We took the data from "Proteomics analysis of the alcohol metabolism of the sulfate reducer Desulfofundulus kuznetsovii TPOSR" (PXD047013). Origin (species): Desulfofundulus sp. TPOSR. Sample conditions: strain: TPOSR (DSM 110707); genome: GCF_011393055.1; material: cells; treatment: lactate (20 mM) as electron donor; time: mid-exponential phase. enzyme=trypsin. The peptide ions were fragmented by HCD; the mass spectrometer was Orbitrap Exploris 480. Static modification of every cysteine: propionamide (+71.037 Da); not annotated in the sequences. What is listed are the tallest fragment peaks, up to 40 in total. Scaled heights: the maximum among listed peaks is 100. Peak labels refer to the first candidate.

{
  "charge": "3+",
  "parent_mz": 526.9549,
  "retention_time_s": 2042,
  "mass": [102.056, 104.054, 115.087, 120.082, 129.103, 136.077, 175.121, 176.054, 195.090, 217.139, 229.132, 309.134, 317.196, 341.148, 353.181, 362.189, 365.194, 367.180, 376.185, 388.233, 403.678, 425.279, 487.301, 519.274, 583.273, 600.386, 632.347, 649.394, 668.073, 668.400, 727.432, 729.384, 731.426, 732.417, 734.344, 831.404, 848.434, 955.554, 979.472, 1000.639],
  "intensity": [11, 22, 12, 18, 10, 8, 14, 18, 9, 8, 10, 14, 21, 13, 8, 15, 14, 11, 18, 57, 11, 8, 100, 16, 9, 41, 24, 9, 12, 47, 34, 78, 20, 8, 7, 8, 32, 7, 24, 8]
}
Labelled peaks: 175.121 = y1 | 317.196 = y3 | 388.233 = y4 | 487.301 = y5 | 600.386 = y6 | 731.426 = y7 | 195.090 = b2 | 309.134 = b3 | 519.274 = b5 | 632.347 = b6 | 848.434 = b8 | 979.472 = b9 | 229.132 = y2-NH3 | 831.404 = b8-NH3 | 102.056 = imm E | 104.054 = imm M
Putative peptide: GHNPLLSEMIVAAAR, near certain
Chemical formula: C68H115N21O20S | Monoisotopic mass: 1577.8348 Da | Precursor error: +5.1 ppm | Explained intensity: 52% | Bond coverage: 10 of 14